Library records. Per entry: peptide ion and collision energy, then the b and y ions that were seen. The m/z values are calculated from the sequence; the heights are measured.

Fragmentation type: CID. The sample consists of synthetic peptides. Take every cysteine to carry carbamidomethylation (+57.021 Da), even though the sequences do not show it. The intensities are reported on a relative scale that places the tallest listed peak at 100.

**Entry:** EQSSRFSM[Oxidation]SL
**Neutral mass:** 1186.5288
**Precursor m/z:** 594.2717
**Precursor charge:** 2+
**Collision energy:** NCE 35
          Mass    Abundance %            ion
        219.13            100             y2
        258.11             18             b2
        345.14              6             b3
        366.17             47             y3
        368.17              2           b6^2
        411.69              2           b7^2
        422.21              1           y7^2
        453.20             45             y4
        465.72             27           y8^2
        485.21             28           b8^2
        528.72             67           b9^2
        529.75             18           y9^2
        588.27             15             b5
        600.27             24             y5
        735.34             18             b6
        756.37             27             y6
        822.37             12             b7
        843.40             26             y7
        930.43             82             y8
        969.41             38             b8
       1056.44              2             b9
       1058.49              1             y9

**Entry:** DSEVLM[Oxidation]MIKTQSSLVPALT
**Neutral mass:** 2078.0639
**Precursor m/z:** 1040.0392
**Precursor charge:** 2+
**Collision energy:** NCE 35
          Mass    Abundance %            ion
        304.19              1             y3
        332.11              1             b3
        401.24             56             y4
        431.18              1             b4
        500.31             14             y5
        532.26              1           b9^2
        544.26              1             b5
        582.79              1          b10^2
        613.39              3             y6
        629.37              1          y12^2
        646.81              1          b11^2
        690.33              2          b12^2
        691.30              2             b6
        700.42              2             y7
        733.85              1          b13^2
        768.41              1          y14^2
        787.46              3             y8
        790.39              4          b14^2
        822.34              5             b7
        839.92             25          b15^2
        874.49              2          y16^2
        888.45              3          b16^2
        915.51              3             y9
        935.42             12             b8
        980.51             37          b18^2
        982.53              4          y18^2
       1016.56              3            y10
       1063.52              1             b9
       1144.66              8            y11
       1164.56              2            b10
       1257.74              2            y12
       1292.62              6            b11
       1379.65              3            b12
       1388.78              1            y13
       1466.69              5            b13
       1535.82              1            y14
       1579.77             17            b14
       1648.90              1            y15
       1678.84            100            b15
       1747.97              1            y16
       1775.89              1            b16
       1846.93              1            b17

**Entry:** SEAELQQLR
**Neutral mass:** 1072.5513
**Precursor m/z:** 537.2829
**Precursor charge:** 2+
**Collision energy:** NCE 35
          Mass    Abundance %            ion
        175.12             28             y1
        217.08             44             b2
        288.12             71             b3
        288.20             71             y2
        329.21              7           y5^2
        416.26             58             y3
        417.16             53             b4
        429.25             62           y7^2
        493.77             19           y8^2
        530.25             44             b5
        544.32             79             y4
        657.40             83             y5
        658.30             52             b6
        786.36             77             b7
        786.45             77             y6
        857.48            100             y7
        899.45             39             b8
        986.53              1             y8

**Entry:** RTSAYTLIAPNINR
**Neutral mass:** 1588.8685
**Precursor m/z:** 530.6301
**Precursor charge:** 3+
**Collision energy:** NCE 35
          Mass    Abundance %            ion
        173.10              1           b3^2
        175.12              1             y1
        258.16              1             b2
        258.65              1           y4^2
        289.16              2             y2
        290.15              1           b5^2
        307.17             26           y5^2
        340.67              1           b6^2
        342.69             22           y6^2
        345.19              1             b3
        397.21             17           b7^2
        399.24              7           y7^2
        402.25              3             y3
        416.23              1             b4
        453.76             55           b8^2
        455.78              3           y8^2
        489.27            100           b9^2
        506.30              1           y9^2
        516.29              3             y4
        537.80              1          b10^2
        579.29              1             b5
        594.82              1          b11^2
        613.34             93             y5
        623.35              1          y11^2
        651.36              4          b12^2
        666.87              1          y12^2
        684.38             36             y6
        708.39              3          b13^2
        717.39              1          y13^2
        793.42             18             b7
        797.46             12             y7
        906.50              9             b8
        910.55              1             y8
        977.54              9             b9
       1011.59              1             y9

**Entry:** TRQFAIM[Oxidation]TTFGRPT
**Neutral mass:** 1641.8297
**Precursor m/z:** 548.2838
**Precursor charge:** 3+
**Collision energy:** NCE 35
          Mass    Abundance %            ion
        187.11              1           y3^2
        217.12             10             y2
        258.16              2             b2
        267.15              1           b4^2
        289.16              4           y5^2
        302.66              4           b5^2
        339.68              6           y6^2
        359.21             12           b6^2
        373.22              4             y3
        386.21              1             b3
        390.21              7           y7^2
        430.24             69             y4
        432.72             34           b7^2
        463.72             27           y8^2
        483.25             18           b8^2
        520.27             16           y9^2
        533.77             51           b9^2
        555.78              1          y10^2
        577.31            100             y5
        604.32             23             b5
        607.31             34          b10^2
        629.32              1          y11^2
        635.82              7          b11^2
        678.36             16             y6
        693.35              2          y12^2
        713.87             68          b12^2
        717.40             37             b6
        762.39              3          b13^2
        771.40              1          y13^2
        779.40             26             y7
        864.44              7             b7
        926.44              5             y8
        965.49              3             b8
       1039.52              1             y9
       1066.54              2             b9

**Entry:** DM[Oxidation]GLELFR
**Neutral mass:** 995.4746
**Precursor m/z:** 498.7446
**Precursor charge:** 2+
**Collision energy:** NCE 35
          Mass    Abundance %            ion
        175.12             12             y1
        263.07             15             b2
        320.09              9             b3
        322.19             32             y2
        339.20              1           y5^2
        433.18             20             b4
        435.27             32             y3
        441.23             15           y7^2
        562.22              7             b5
        564.31             76             y4
        675.30              8             b6
        677.40             11             y5
        734.42            100             y6
        822.37              7             b7
        881.45              3             y7